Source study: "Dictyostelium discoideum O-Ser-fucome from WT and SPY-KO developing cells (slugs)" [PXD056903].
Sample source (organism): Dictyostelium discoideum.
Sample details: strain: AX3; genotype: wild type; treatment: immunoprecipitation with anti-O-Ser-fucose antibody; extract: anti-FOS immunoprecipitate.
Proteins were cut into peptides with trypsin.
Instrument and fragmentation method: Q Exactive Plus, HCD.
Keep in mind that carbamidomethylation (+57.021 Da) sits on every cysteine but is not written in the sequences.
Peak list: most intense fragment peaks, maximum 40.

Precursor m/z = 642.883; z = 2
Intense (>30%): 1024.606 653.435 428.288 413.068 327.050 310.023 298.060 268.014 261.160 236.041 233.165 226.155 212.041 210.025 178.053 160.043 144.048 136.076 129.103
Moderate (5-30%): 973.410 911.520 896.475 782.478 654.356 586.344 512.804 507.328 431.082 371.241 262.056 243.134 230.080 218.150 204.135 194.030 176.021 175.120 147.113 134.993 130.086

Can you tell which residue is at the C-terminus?
Lysine (K)

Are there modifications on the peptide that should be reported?
None.

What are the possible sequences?
IFLEEPKPIAK, very high, 99%

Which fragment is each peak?
129.103 -> y1-H2O; 130.086 -> y1-NH3; 147.113 -> y1; 218.150 -> y2; 233.165 -> a2; 261.160 -> b2; 428.288 -> y4; 507.328 -> internal PKPIA; 512.804 -> y9(2+); 586.344 -> y10(2+); 653.435 -> y6; 782.478 -> y7; 911.520 -> y8; 1024.606 -> y9

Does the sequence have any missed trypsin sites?
No missed sites.

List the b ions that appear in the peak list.
b2.

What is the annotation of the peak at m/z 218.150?
You are looking at y2 at m/z 218.150, which corresponds to the last 2 residues (AK), charge 1+.